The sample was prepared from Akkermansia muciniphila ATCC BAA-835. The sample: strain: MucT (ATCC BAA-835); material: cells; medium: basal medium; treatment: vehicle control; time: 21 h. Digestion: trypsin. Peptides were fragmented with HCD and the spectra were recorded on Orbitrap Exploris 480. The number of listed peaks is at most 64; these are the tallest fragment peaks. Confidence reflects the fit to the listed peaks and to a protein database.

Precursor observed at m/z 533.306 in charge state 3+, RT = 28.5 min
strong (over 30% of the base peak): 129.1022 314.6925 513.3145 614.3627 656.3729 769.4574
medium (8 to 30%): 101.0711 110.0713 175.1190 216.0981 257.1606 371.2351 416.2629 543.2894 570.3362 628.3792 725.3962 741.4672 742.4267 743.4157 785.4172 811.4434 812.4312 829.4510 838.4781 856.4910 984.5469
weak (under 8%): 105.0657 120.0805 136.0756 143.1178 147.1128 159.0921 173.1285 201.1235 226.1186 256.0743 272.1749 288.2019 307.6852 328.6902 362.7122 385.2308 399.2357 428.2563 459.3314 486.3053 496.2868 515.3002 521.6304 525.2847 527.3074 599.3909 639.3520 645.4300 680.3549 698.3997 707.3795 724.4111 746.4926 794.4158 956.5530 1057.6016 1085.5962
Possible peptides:
- SGIREILSQTPQIR (confidence 0.99)
Mods: none
Formula: C68H120N22O22
Monoisotopic mass: 1596.8948 Da
Backbone bonds with an ion: 9 of 13
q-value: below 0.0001
Protein match: DNA polymerase beta domain protein region (Amuc_1691, B2UM65)
Position in protein: 3-16
Species: Akkermansia muciniphila
Observed mass: 1596.896 Da
Interpreted peaks:
- 101.07: immonium Q
- 173.13: int LS-CO
- 175.12: y1
- 201.12: int LS
- 216.10: int SQ
- 226.12: int PQ
- 257.16: y4++
- 288.20: y2
- 307.69: y5++
- 328.69: b6++
- 362.71: y6-H2O++
- 385.23: b7++
- 399.24: y3-NH3
- 416.26: y3
- 496.29: y4-NH3
- 513.31: y4
- 527.31: p-H2O+++
- 543.29: b5
- 614.36: y5
- 628.38: a6
- 639.35: b6-NH3
- 656.37: b6
- 724.41: y6-H2O
- 725.40: y6-NH3
- 741.47: a7
- 742.43: y6
- 769.46: b7
- 811.44: y7-H2O
- 812.43: y7-NH3
- 829.45: y7
- 838.48: b8-H2O
- 856.49: b8
- 956.55: a9
- 984.55: b9
- 1057.60: a10
- 1085.60: b10